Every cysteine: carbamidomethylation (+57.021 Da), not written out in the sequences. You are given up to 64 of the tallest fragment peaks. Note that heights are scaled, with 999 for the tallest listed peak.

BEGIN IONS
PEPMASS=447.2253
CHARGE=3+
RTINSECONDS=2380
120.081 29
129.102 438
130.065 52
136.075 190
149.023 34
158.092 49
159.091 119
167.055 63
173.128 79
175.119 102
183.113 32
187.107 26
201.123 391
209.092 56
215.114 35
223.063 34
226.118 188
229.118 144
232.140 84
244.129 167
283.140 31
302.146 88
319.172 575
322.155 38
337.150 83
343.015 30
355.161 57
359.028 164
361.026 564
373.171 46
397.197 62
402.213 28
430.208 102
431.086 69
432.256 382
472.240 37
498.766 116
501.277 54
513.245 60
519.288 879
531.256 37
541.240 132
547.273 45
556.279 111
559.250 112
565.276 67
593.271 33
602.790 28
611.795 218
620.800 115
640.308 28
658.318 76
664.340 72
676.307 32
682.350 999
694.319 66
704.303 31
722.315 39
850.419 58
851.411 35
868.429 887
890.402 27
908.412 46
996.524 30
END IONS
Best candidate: VEDKWYSLSGR
Conf.: near certain, 99%
Mods: none
Theoretical neutral mass: 1338.6568 Da
Mass error: -2.0 ppm
Bonds covered: 10 of 10
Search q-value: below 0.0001
Source protein: Toll-interacting protein (TOLLIP, Q9H0E2)
Residues: 147-157
Species: Homo sapiens
Peaks accounted for: 136.075 immonium Y; 158.092 y1-17; 159.091 immonium W; 175.119 y1; 201.123 a2; 215.114 y2-17; 229.118 b2; 232.140 y2; 244.129 internal DK; 302.146 y3-17; 319.172 y3; 355.161 internal EDK-18; 373.171 internal EDK; 430.208 internal DKW; 432.256 y4; 472.240 b4; 498.766 y8(2+); 501.277 y5-18; 519.288 y5; 547.273 y9-18(2+); 556.279 y9(2+); 559.250 internal EDKW; 565.276 internal KWYS; 593.271 internal DKWY; 611.795 y10-18(2+); 620.800 y10(2+); 640.308 b5-18; 658.318 b5; 664.340 y6-18; 682.350 y6; 850.419 y7-18; 851.411 y7-17; 868.429 y7; 890.402 b7-18; 908.412 b7; 996.524 y8

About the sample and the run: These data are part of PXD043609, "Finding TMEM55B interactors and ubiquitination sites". The sample comes from Homo sapiens. Conditions of this sample: strain: U2OS; material: cells; genotype: overexpression of TMEM55B-GFP; extract: GFP immunoprecipitation, gel bands. Enzymatic digestion was performed using trypsin. Which instrument and fragmentation? Orbitrap Fusion Lumos and HCD.